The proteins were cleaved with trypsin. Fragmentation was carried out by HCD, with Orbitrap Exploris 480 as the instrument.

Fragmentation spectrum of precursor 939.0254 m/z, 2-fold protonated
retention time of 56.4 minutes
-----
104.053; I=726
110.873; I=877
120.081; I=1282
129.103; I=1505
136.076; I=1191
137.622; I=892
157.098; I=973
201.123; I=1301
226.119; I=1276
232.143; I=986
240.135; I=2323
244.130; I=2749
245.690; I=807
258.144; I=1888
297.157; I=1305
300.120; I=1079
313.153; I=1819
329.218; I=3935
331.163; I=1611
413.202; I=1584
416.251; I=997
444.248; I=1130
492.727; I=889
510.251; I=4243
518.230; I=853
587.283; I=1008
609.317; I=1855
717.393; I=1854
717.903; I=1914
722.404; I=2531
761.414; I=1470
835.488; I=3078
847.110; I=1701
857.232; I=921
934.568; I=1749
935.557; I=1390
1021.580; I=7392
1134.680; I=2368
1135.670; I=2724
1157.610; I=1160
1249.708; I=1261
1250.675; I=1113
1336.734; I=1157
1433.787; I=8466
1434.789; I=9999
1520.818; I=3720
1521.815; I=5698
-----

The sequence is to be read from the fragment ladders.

Given a precursor m/z of 939.0254 and a charge of 2+, the neutral mass equals 1876.036 Da.

y series, read from the C-terminus, beginning at water plus a proton (19.018):
y2 232.143: +213.125 = possibly G + R, or N + V
y4 510.251: +278.108 = possibly D + Y, or F + M
y5 609.317: +99.066 = V
y6 722.404: +113.087 = L/I
y7 835.488: +113.084 = L/I
y8 934.568: +99.080 = V
y9 1021.580: +87.012 = S
y10 1134.680: +113.100 = L/I
y11 1249.708: +115.028 = D
y12 1336.734: +87.026 = S
y13 1433.787: +97.053 = P
y14 1520.818: +87.031 = S
From the last y ion up to MH+: 356.23 = a gap, left open

With a proton (1.007) as the starting point, the b ladder from the N-terminus reads:
b2 201.123: +200.116 = possibly L/I + S, or T + V
b3 258.144: +57.021 = G
b5 444.248: +186.104 = possibly S + V

Joining the ladders at b 258.144 and y 1520.818: 99.09 = V

The steps fix (200.116 Da)GVSPSDLSVLLV(278.108 Da)(213.125 Da), where a mass stands for residues that they leave open. Mass does not tell L from I, so L stands for either.

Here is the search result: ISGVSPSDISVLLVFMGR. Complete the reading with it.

Gap 200.116 -> IS (200.116)
Gap 278.108 -> FM (278.109)
Gap 213.125 -> GR (213.123)
The whole peptide comes to 1876.013 Da, against 1876.036 measured.

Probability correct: 90%
What each peak is: 104.053 = immonium M; 120.081 = immonium F; 129.103 = int GV-CO; 157.098 = int GV; 201.123 = b2; 226.119 = int SGV-H2O; 232.143 = y2; 240.135 = b3-H2O; 244.130 = int SGV; 258.144 = b3; 300.120 = int PSD; 331.163 = int SGVS; 413.202 = int PSDI; 416.251 = a5; 444.248 = b5; 510.251 = y4; 609.317 = y5; 717.393 = y13²⁺; 722.404 = y6; 835.488 = y7; 934.568 = y8; 1021.580 = y9; 1134.680 = y10; 1249.708 = y11; 1250.675 = b13-H2O; 1336.734 = y12; 1433.787 = y13; 1434.789 = y13 isotope; 1520.818 = y14; 1521.815 = y14 isotope